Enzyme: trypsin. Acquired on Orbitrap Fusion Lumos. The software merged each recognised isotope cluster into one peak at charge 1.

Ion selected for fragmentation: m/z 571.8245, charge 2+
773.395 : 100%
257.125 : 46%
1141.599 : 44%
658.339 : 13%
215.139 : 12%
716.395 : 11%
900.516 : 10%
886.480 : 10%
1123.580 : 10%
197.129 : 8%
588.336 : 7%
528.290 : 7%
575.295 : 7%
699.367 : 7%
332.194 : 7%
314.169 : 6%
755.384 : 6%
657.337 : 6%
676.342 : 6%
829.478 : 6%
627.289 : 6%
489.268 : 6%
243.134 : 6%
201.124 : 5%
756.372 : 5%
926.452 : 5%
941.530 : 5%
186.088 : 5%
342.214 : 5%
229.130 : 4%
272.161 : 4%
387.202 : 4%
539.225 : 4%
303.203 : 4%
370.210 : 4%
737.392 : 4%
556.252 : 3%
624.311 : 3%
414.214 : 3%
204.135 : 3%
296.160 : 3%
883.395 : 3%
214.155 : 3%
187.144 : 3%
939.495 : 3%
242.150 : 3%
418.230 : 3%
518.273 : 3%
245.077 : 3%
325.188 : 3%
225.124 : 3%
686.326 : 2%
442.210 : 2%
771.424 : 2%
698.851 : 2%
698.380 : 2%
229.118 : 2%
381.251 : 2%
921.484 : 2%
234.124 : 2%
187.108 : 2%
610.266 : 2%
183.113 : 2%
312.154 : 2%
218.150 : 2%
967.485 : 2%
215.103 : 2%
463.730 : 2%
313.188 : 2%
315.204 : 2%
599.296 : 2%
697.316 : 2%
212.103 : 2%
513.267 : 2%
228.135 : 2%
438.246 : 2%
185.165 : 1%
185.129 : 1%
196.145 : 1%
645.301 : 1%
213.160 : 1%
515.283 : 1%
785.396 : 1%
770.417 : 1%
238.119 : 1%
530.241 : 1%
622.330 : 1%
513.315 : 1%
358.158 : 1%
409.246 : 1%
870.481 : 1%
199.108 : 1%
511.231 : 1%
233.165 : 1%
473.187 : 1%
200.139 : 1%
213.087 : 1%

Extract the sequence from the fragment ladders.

In neutral form, the 2+ precursor at m/z 571.8245 has a mass of 1141.634 Da.

In the y series, reading runs from the C-terminus and begins at water plus a proton (19.018):
y2 204.135: +185.117 = a gap, perhaps G + K
y3 303.203: +99.068 = V
y4 418.230: +115.027 = D
y5 489.268: +71.038 = A
y6 588.336: +99.068 = V
y7 716.395: +128.059 = Q
y8 829.478: +113.083 = L/I
y9 900.516: +71.038 = A
Last y -> MH+ (whole peptide): 242.13 = a gap, perhaps E + L/I, or K + N

b ladder, read from the N-terminal end, beginning with a proton (1.007):
b2 243.134: +242.127 = a gap, perhaps E + L/I, or K + N
b3 314.169: +71.035 = A

Partial sequence: [242.127]ALQVADV[185.117]. Read L as L or I.

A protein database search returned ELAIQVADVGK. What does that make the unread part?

242.127 Da is EL, whose residues add up to 242.127.
185.117 Da is GK, whose residues add up to 185.116.
The peptide's calculated mass is 1141.634 Da.

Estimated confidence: 99%
Peak annotations: 204.135 is y2+ +GK; 303.203 is y3+ +V; 418.230 is y4+ +D; 489.268 is y5+ +A; 588.336 is y6+ +V; 716.395 is y7+ +Q; 829.478 is y8+ +I; 900.516 is y9+ +A; 243.134 is b2+ +EL; 314.169 is b3+ +A; 187.108 is y2-NH3+; 698.380 is y7-H2O+; 699.367 is y7-NH3+; 225.124 is b2-H2O+; 296.160 is b3-H2O+; 409.246 is b4-H2O+; 215.139 is a2+